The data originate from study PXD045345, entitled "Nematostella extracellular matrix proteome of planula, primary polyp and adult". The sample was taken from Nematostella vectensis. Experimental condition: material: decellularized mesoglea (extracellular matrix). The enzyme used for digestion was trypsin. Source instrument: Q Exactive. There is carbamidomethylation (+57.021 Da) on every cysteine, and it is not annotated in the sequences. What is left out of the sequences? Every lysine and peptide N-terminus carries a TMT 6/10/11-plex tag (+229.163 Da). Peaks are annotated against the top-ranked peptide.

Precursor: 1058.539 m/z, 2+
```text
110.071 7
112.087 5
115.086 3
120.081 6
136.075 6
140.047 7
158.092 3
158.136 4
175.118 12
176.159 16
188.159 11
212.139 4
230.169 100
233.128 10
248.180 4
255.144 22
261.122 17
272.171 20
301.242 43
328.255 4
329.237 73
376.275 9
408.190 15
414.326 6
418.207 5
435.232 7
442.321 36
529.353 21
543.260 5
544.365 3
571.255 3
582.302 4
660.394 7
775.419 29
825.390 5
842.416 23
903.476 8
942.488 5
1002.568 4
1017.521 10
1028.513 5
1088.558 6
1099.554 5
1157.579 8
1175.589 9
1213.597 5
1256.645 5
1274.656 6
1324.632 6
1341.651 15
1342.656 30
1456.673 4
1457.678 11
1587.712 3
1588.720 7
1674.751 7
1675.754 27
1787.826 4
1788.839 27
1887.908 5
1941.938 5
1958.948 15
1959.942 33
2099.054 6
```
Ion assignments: 112.087 imm. R-17, 120.081 imm. F, 136.075 imm. Y, 158.092 y1-17, 175.118 y1, 230.169 whole tag, 233.128 int PY-28, 255.144 y2-17, 261.122 int PY, 272.171 y2, 301.242 a1, 329.237 b1, 408.190 int PYF, 414.326 a2, 418.207 y3-17, 435.232 y3, 442.321 b2, 529.353 b3, 571.255 int PYFY, 582.302 y4, 660.394 b4, 775.419 b5, 825.390 y6-17, 842.416 y6, 903.476 b6, 1017.521 b7, 1028.513 y8, 1088.558 b8, 1099.554 y9, 1157.579 b9-18, 1175.589 b9, 1213.597 y10, 1256.645 b10-18, 1274.656 b10, 1324.632 y11-17, 1341.651 y11, 1456.673 y12, 1587.712 y13, 1674.751 y14, 1787.826 y15, 1941.938 b15
Top candidate: VISMDQNASVPYFYPR, probability 99%
Modified residues: only the fixed ones
Chemical formula: C94[13C]4H147N22[15N]O27S
Theoretical neutral mass: 2115.0662 Da
Intensity explained: 70%
Cleavages seen: 14 of 15
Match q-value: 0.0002
Neutral mass: 2115.063 Da
Order taken from the database: P11-Y12